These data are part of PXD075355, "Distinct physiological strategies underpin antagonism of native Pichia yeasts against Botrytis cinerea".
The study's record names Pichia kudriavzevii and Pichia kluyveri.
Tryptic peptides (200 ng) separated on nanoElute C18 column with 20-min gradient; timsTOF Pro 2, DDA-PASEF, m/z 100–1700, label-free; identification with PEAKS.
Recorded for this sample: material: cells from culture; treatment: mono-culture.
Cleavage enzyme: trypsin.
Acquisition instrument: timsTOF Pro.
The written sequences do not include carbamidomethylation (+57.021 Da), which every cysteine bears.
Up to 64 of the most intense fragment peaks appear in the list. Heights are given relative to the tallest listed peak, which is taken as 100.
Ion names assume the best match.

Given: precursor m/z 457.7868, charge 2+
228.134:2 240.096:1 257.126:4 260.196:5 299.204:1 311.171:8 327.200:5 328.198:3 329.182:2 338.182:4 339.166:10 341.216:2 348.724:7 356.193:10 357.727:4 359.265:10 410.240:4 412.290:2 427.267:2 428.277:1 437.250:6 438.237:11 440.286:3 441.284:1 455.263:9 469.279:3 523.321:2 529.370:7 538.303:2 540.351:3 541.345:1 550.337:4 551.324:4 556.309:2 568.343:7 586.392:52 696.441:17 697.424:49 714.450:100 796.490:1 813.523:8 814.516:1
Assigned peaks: 260.20 y2+, 359.27 y3+, 529.37 y5+, 586.39 y6+, 714.45 y7+, 357.73 y7++, 813.52 y8+, 329.18 b3+, 556.31 b6+, 697.42 y7-NH3+, 796.49 y8-NH3+, 311.17 b3-H2O+, 538.30 b6-H2O+, 228.13 int VQ, 257.13 int QGA, 327.20 int GAVV, 356.19 int VQGA
Best hit: TVQGAVVLK
Confidence: high, 99%
Also possible: nothing close
Modifications: none
Theoretical neutral mass: 913.5597 Da
Share of listed intensity explained: 71%
Backbone bonds with an ion: 6 of 8
Protein: Pst1 protein (DAPK24_026430, A0AAV5R3F3)
Protein's organism: Pichia kluyveri
Neutral mass: 913.559 Da